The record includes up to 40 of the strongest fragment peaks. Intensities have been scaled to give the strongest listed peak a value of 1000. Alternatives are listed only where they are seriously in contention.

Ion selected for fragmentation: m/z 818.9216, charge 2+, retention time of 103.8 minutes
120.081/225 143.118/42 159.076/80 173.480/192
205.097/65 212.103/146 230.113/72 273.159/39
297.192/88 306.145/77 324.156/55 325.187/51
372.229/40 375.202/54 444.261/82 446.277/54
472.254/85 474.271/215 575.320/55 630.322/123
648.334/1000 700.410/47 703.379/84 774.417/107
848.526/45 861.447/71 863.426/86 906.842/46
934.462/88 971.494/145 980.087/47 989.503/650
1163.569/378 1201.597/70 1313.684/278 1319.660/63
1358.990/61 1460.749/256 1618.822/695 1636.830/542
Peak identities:
ion	m/z
y3	324.156
y7	648.334
y9	863.426
y10	934.462
y12	1163.569
y14	1319.660
b4	375.202
b5	474.271
b6	575.320
b7	703.379
b8	774.417
b9	861.447
b10	989.503
b14	1313.684
b15	1460.749
y2-H2O	159.076
y3-H2O	306.145
y7-H2O	630.322
b10-H2O	971.494
a2	143.118
a5	446.277
p	1636.830
int(FG)	205.097
int(PGG)	212.103
int(TQ)	230.113
int(PGGL)	325.187
int(PGGLF)	472.254
imm. F	120.081
Candidates: {"GLFGVTQASQPGGLFGT": 0.99}
Mods: none
Elemental formula: C74H113N19O23
Calculated monoisotopic mass: 1635.8257 Da
Mass error: +1.8 ppm
Intensity explained: 78%
Protein match: Nuclear pore complex protein Nup98-Nup96 (NUP98, P52948)
Residues: 317-333
Measured neutral mass: 1635.829 Da
Residues the ladder does not order: G1-F3, P11-L14, G16-T17

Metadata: This sample is of Homo sapiens origin. Sample details: run type: fraction series; strain: SK-N-MC expressing HLA-A*02:01; material: cells; health: Ewing sarcoma; treatment: untreated; extract: HLA class I peptides (bb7.2 immunoprecipitation); fraction: 5. Enzyme field: none; sample not digested. MS/MS acquired on Orbitrap Fusion.